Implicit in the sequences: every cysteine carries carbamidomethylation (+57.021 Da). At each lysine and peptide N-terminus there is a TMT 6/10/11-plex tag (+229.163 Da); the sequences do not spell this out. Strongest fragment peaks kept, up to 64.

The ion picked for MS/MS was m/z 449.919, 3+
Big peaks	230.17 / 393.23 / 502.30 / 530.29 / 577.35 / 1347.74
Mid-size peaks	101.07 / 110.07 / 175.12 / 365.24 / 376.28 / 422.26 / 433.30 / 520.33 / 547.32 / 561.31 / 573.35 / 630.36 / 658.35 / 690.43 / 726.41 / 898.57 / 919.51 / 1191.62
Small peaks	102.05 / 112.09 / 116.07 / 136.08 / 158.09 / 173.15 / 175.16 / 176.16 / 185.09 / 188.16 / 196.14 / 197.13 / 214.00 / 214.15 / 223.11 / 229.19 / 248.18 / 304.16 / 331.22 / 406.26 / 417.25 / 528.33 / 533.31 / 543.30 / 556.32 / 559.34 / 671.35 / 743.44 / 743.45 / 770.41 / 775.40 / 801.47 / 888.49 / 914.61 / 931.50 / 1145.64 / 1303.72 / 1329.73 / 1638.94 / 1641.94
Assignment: TETVDRLER
Probability correct: 0.90
Modified residues: only the fixed ones; Elemental formula: C53[13C]4H99N16[15N]O20; Monoisotopic mass: 1346.7357 Da; Backbone bonds with an ion: 7 of 8; Protein: Myosin-14 (MYH14, Q7Z406); Species: Homo sapiens; Measured neutral mass: 1346.735 Da; Residues whose order the peaks leave open: V4-D5
Fragment assignments: 175.12 = y1, 304.16 = y2, 417.25 = y3, 573.35 = y4, 888.49 = y7, 331.22 = b1, 561.31 = b3, 775.40 = b5, 931.50 = b6, 158.09 = y1-NH3, 556.32 = y4-NH3, 671.35 = y5-NH3, 770.41 = y6-NH3, 543.30 = b3-H2O, 533.31 = a3, 1347.74 = parent, 102.05 = imm E, 112.09 = imm R-NH3, 230.17 = tag ion

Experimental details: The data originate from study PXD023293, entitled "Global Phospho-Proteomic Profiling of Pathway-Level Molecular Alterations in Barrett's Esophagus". Biological source: Homo sapiens. The sample: material: esophageal biopsy; multiplexed: Barrett's esophagus, paired adjacent normal and non-Barrett's control biopsies. Digested with trypsin. The instrument in this experiment was Q Exactive HF-X. Charge deconvolution was applied to those fragments whose charge was readable.